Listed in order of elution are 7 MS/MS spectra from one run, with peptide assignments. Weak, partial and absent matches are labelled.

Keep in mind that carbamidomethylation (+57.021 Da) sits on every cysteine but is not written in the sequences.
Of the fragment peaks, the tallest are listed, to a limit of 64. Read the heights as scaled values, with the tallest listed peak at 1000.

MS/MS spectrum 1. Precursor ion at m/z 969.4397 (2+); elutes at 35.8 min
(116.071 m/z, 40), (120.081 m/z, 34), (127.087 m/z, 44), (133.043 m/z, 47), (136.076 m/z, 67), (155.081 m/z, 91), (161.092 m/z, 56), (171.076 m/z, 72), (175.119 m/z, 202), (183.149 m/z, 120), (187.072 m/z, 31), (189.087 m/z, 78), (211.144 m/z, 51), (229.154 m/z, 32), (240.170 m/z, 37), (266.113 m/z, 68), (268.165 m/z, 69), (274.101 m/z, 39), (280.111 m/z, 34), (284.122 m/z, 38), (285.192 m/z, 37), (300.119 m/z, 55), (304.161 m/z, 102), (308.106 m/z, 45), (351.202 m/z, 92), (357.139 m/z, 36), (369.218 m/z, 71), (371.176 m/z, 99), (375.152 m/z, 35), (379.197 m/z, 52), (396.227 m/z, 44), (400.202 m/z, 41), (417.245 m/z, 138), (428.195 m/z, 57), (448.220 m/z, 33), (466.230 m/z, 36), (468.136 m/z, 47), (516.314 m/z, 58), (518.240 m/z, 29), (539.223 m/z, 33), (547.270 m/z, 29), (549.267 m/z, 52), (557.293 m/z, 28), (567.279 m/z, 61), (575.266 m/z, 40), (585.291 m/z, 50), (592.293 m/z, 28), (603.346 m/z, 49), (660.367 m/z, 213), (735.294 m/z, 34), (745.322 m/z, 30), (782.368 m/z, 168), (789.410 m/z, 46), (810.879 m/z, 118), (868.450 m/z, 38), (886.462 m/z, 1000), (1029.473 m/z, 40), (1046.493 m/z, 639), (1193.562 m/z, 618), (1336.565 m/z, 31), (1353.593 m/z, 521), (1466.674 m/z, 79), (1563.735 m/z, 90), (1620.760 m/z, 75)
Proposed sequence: TSEGPLCFCPEGSVLER
Reliability: confident
Not ruled out: none
Molecular formula: C81H128N22O29S2 | Precursor error: -0.5 ppm | Bonds covered: 15 of 16 | Neutral mass: 1936.865 Da | Residues whose order the peaks leave open: T1-S2
Ion assignments:
* 175.119 = y1
* 304.161 = y2
* 417.245 = y3
* 516.314 = y4
* 603.346 = y5
* 660.367 = y6
* 789.410 = y7
* 886.462 = y8
* 1046.493 = y9
* 1193.562 = y10
* 1353.593 = y11
* 1466.674 = y12
* 1563.735 = y13
* 782.368 = y13^2+
* 1620.760 = y14
* 810.879 = y14^2+
* 189.087 = b2
* 375.152 = b4
* 585.291 = b6
* 745.322 = b7
* 868.450 = y8-H2O
* 1029.473 = y9-NH3
* 1336.565 = y11-NH3
* 171.076 = b2-H2O
* 300.119 = b3-H2O
* 357.139 = b4-H2O
* 567.279 = b6-H2O
* 161.092 = a2
* 557.293 = a6
* 127.087 = internal GP-CO
* 155.081 = internal GP
* 183.149 = internal PL-CO
* 187.072 = internal EG
* 211.144 = internal PL
* 266.113 = internal EGP-H2O
* 268.165 = internal GPL
* 274.101 = internal SEG
* 280.111 = internal CF-CO
* 284.122 = internal EGP
* 308.106 = internal CF
* 371.176 = internal PLC
* 428.195 = internal GPLC
* 468.136 = internal CFC
* 518.240 = internal PLCF
* 120.081 = Imm-F
* 133.043 = Imm-C(cam)

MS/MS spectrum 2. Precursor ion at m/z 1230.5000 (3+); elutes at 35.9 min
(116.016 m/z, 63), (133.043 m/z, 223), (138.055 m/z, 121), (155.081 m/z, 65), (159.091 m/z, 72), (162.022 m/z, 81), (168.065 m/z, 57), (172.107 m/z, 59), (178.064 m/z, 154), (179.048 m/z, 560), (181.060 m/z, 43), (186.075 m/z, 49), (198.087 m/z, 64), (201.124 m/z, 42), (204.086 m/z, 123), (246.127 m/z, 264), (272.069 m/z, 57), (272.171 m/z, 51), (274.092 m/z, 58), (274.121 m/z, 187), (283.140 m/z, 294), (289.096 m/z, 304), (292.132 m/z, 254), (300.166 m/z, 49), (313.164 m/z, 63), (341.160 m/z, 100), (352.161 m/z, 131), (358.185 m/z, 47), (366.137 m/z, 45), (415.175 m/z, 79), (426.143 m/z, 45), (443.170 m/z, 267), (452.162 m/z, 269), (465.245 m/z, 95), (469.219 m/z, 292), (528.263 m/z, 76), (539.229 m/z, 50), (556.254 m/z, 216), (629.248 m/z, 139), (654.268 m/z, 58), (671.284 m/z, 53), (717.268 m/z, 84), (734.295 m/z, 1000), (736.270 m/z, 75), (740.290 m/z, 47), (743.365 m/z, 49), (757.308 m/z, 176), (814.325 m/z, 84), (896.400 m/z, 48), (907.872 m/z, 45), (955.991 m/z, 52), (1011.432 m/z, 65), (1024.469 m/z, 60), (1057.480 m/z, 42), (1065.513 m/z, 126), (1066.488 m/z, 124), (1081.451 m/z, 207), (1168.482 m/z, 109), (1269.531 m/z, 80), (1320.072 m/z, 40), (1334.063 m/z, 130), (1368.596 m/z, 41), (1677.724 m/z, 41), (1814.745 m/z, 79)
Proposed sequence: CQPGWQGPLCDQ(+0.98)CVTSPGCLHGLCGEPGQCIC
Reliability: possible
Not ruled out: CQPGWQGPLCDQCVTSPGCLHGLCGEPGQCIC with an M+1 precursor - unlikely
Either deamidation, or the instrument picked a heavier isotope.
Neutral mass: 3688.478 Da
Ion assignments, assuming the first:
* 179.048 = y1
* 292.132 = y2
* 452.162 = y3
* 734.295 = y6
* 1814.745 = y16
* 907.872 = y16^2+
* 289.096 = b2
* 443.170 = b4
* 629.248 = b5
* 757.308 = b6
* 814.325 = b7
* 1024.469 = b9
* 274.121 = y2-H2O
* 717.268 = y6-NH3
* 272.069 = b2-NH3
* 426.143 = b4-NH3
* 133.043 = a1
* 415.175 = a4
* 155.081 = internal PG
* 201.124 = internal VT
* 283.140 = internal QPG
* 341.160 = internal PGW
* 469.219 = internal QPGW
* 556.254 = internal PGQCI
* 159.091 = Imm-W

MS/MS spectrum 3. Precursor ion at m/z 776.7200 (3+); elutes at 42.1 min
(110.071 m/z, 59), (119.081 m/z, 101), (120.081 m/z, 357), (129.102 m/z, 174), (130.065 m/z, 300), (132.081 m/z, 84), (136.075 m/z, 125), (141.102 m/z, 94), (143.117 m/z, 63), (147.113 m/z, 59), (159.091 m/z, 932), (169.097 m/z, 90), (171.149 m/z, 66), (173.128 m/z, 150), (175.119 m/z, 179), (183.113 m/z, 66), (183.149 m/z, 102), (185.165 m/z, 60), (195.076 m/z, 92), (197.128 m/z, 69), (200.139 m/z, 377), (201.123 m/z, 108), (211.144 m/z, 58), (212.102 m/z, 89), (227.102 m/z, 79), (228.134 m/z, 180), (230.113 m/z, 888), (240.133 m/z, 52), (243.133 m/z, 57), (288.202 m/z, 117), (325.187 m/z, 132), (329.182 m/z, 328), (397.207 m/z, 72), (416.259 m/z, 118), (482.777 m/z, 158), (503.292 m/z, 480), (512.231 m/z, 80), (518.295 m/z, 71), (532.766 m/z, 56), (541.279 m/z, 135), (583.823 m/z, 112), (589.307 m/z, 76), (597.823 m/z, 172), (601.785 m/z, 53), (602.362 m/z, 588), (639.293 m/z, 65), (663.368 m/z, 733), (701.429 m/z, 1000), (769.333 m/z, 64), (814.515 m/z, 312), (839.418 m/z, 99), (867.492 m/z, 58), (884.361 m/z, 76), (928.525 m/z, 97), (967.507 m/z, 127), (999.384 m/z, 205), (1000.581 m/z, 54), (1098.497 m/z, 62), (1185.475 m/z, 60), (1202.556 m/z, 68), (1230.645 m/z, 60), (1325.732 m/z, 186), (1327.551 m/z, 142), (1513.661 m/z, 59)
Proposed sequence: TQVPLGEDEQDDWIVVSQLR with an M+1 precursor
Reliability: likely
Not ruled out: TQVPLGEDEQ(+0.98)DDWIVVSQLR - unlikely
Either deamidation, or the instrument picked a heavier isotope.
Neutral mass: 2327.138 Da (M+1 peak)
Ion assignments, assuming the first:
* 175.119 = y1
* 288.202 = y2
* 416.259 = y3
* 503.292 = y4
* 602.362 = y5
* 701.429 = y6
* 814.515 = y7
* 1230.645 = y10
* 230.113 = b2
* 329.182 = b3
* 1327.551 = b12
* 212.102 = b2-H2O
* 183.149 = internal PL-CO
* 197.128 = internal VP
* 200.139 = internal QV-CO
* 211.144 = internal PL
* 228.134 = internal QV
* 325.187 = internal QVP
* 397.207 = internal PLGE
* 512.231 = internal PLGED
* 159.091 = Imm-W

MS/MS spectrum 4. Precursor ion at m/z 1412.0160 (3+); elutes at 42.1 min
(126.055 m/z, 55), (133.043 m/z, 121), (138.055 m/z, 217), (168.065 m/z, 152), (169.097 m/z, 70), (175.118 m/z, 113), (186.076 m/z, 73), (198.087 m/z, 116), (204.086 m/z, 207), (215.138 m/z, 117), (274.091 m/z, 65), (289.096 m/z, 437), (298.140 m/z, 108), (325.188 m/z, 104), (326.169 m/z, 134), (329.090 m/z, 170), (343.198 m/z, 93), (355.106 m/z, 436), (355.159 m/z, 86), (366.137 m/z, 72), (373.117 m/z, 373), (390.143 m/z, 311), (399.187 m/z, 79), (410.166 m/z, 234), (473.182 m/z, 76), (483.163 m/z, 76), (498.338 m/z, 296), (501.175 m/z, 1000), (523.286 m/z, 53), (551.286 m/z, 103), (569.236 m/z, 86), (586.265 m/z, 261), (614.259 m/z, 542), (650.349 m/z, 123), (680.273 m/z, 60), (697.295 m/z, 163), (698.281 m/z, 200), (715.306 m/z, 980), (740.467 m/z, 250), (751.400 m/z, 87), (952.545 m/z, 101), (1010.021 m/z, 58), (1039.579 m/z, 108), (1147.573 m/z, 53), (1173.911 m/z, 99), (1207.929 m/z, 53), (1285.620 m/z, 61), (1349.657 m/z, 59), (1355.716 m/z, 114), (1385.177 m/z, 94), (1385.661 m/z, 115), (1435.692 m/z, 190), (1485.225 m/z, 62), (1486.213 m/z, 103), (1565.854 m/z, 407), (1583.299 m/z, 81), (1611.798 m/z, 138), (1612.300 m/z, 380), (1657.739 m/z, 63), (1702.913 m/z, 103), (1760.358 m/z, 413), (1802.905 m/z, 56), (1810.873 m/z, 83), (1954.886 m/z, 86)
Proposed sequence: (-17.03)-QTCQITPAEGPVVTAQYDCLGCVHPISTQSPDLEPILR
Reliability: confident
Not ruled out: none
Molecular formula: C182H289N49O61S3 | Precursor error: +1.9 ppm | Bonds covered: 20 of 37 | Neutral mass: 4233.026 Da | Residues whose order the peaks leave open: Q1-C3, P7-E9, P11-V12, Y17-L20, G21-V23, P25-I26, S27-Q29, P31-D32, L33-E34, P35-L37
Ion assignments:
* 175.118 = y1
* 498.338 = y4
* 740.467 = y6
* 952.545 = y8
* 1039.579 = y9
* 1355.716 = y12
* 1565.854 = y14
* 1702.913 = y15
* 1010.021 = y18^2+
* 1285.620 = y22^2+
* 1349.657 = y23^2+
* 1385.177 = y24^2+
* 1435.692 = y25^2+
* 1485.225 = y26^2+
* 1583.299 = y28^2+
* 1611.798 = y29^2+
* 1760.358 = y32^2+
* 1810.873 = y33^2+
* 373.117 = b3
* 501.175 = b4
* 614.259 = b5
* 715.306 = b6
* 355.106 = b3-H2O
* 483.163 = b4-H2O
* 697.295 = b6-H2O
* 698.281 = b6-NH3
* 473.182 = a4
* 586.265 = a5
* 169.097 = internal PA
* 215.138 = internal IT
* 289.096 = internal CQ
* 298.140 = internal PAE
* 325.188 = internal QIT-H2O
* 326.169 = internal PDL
* 343.198 = internal QIT
* 355.159 = internal PAEG
* 390.143 = internal TCQ
* 399.187 = internal TPAE
* 133.043 = Imm-C(cam)
* 1612.300 = y29^2+ M+1

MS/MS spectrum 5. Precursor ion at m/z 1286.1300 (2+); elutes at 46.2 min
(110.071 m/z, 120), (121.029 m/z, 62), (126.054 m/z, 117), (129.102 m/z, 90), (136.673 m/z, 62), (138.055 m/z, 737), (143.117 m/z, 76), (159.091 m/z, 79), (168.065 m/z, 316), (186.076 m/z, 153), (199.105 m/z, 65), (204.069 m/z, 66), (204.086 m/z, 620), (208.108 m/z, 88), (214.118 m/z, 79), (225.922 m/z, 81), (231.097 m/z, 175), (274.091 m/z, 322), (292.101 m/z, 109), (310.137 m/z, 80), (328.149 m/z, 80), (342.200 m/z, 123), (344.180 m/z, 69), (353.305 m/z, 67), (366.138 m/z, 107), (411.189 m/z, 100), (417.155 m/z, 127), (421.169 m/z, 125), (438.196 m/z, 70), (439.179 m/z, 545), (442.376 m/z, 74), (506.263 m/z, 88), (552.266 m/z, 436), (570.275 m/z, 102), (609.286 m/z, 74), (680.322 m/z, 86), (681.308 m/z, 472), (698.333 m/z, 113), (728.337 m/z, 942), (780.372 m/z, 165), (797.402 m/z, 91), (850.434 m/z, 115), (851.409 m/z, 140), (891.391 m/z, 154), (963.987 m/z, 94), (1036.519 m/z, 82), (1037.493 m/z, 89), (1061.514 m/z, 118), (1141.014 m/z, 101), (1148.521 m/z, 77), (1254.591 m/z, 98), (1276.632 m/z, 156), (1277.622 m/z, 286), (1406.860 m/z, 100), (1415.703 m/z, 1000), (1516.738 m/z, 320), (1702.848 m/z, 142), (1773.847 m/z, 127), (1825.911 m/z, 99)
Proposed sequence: QPTELEVAWTPGLSGIYPLTHCT with an M+1 precursor
Reliability: probable
Not ruled out: none
Molecular formula: C116H176N28O36S | Bonds covered: 10 of 22 | Neutral mass: 2570.245 Da (M+1 peak) | Residues whose order the peaks leave open: Q1-E6, P11-L13, G15-I16, P18-T20, H21-T23
Ion assignments:
* 417.155 = y3
* 728.337 = y6
* 891.391 = y7
* 1061.514 = y9
* 1148.521 = y10
* 1415.703 = y13
* 1516.738 = y14
* 1702.848 = y15
* 1773.847 = y16
* 698.333 = b6
* 797.402 = b7
* 208.108 = b2-H2O
* 310.137 = b3-NH3
* 438.196 = b4-H2O
* 439.179 = b4-NH3
* 552.266 = b5-NH3
* 680.322 = b6-H2O
* 681.308 = b6-NH3
* 780.372 = b7-NH3
* 850.434 = b8-H2O
* 851.409 = b8-NH3
* 1036.519 = b9-H2O
* 1037.493 = b9-NH3
* 1825.911 = b17-NH3
* 1276.632 = parent-H2O^2+
* 231.097 = internal TE
* 328.149 = internal PTE
* 342.200 = internal LEV
* 344.180 = internal TEL
* 570.275 = internal PTELE
* 110.071 = Imm-H
* 159.091 = Imm-W

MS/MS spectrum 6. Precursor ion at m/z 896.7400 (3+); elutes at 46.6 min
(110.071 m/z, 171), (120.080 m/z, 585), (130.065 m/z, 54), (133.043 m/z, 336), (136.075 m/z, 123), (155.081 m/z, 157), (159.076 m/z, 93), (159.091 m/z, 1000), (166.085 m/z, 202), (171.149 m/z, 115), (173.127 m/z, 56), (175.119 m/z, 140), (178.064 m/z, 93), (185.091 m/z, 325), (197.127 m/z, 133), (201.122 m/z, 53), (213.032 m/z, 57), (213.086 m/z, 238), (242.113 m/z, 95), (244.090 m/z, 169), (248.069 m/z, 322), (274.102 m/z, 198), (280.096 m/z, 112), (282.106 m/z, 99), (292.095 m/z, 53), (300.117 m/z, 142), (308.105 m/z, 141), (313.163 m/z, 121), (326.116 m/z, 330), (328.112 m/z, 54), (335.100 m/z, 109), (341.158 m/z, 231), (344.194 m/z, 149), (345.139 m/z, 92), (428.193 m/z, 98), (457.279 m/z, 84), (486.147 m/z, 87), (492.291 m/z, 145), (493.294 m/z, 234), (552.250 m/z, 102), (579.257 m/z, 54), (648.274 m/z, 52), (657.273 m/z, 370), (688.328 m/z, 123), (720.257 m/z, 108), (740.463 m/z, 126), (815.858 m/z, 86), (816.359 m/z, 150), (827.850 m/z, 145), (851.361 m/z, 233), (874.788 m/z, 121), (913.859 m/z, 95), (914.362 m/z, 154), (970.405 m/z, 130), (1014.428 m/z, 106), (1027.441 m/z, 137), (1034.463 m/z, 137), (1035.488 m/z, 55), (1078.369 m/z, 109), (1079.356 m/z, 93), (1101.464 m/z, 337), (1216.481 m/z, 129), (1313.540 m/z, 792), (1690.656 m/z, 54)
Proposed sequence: TGDAPVFLFSPGWPDSYSNRVDCT
Reliability: probable
Not ruled out: none
Molecular formula: C120H170N30O39S | Precursor error: +0.7 ppm | Bonds covered: 10 of 23 | Neutral mass: 2687.198 Da | Residues whose order the peaks leave open: T1-G2, P5-F7, L8-W13, S18-D22, C23-T24
Ion assignments:
* 280.096 = y2
* 851.361 = y7
* 1014.428 = y8
* 1101.464 = y9
* 1216.481 = y10
* 1313.540 = y11
* 657.273 = y11^2+
* 159.076 = b2
* 274.102 = b3
* 345.139 = b4
* 688.328 = b7
* 648.274 = y11-H2O^2+
* 242.113 = internal SPG
* 244.090 = internal GDA
* 282.106 = internal PDS-H2O
* 300.117 = internal PDS
* 341.158 = internal PGW
* 344.194 = internal PVF
* 428.193 = internal SPGW
* 457.279 = internal PVFL
* 120.080 = Imm-F
* 133.043 = Imm-C(cam)
* 136.075 = Imm-Y
* 159.091 = Imm-W

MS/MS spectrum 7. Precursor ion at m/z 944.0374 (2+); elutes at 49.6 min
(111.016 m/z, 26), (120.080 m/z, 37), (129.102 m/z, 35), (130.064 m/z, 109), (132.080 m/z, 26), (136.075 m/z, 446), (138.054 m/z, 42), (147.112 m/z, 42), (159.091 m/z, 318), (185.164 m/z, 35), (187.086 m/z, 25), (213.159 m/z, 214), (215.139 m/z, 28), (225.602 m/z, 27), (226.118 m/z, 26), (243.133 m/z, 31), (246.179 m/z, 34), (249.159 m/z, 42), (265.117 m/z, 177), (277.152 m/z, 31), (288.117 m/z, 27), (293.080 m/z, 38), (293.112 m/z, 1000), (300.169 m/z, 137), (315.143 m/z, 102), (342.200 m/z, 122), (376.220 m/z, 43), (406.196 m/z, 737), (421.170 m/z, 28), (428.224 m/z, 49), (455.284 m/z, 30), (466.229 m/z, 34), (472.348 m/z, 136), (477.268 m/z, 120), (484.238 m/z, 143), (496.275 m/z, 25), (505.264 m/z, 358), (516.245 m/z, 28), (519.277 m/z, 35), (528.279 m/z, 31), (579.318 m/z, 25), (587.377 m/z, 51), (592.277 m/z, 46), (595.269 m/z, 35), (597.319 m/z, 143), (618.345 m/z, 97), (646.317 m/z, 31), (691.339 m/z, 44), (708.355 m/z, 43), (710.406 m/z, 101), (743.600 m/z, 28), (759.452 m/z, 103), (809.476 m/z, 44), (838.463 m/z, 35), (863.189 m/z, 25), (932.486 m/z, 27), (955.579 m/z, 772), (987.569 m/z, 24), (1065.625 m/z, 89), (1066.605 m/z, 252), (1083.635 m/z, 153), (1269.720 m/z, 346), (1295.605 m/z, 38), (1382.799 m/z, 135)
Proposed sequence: YEIVLWQPVTADLIVK
Reliability: confident
Not ruled out: none
Molecular formula: C91H143N19O24 | Precursor error: +2.6 ppm | Bonds covered: 11 of 15 | Neutral mass: 1886.060 Da | Residues whose order the peaks leave open: Y1-E2, P8-V9, T10-A11
Ion assignments:
* 147.112 = y1
* 246.179 = y2
* 472.348 = y4
* 587.377 = y5
* 759.452 = y7
* 955.579 = y9
* 1083.635 = y10
* 1269.720 = y11
* 1382.799 = y12
* 293.112 = b2
* 406.196 = b3
* 505.264 = b4
* 618.345 = b5
* 932.486 = b7
* 129.102 = y1-H2O
* 1065.625 = y10-H2O
* 1066.605 = y10-NH3
* 265.117 = a2
* 477.268 = a4
* 185.164 = internal IV-CO
* 213.159 = internal IV
* 215.139 = internal EI-CO
* 226.118 = internal QP
* 243.133 = internal EI
* 288.117 = internal TAD
* 300.169 = internal LW
* 315.143 = internal WQ
* 342.200 = internal EIV
* 428.224 = internal LWQ
* 455.284 = internal EIVL
* 484.238 = internal PVTAD
* 597.319 = internal PVTADL
* 136.075 = Imm-Y
* 159.091 = Imm-W

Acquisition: Taxonomy: Homo sapiens. Fragmentation was carried out by HCD.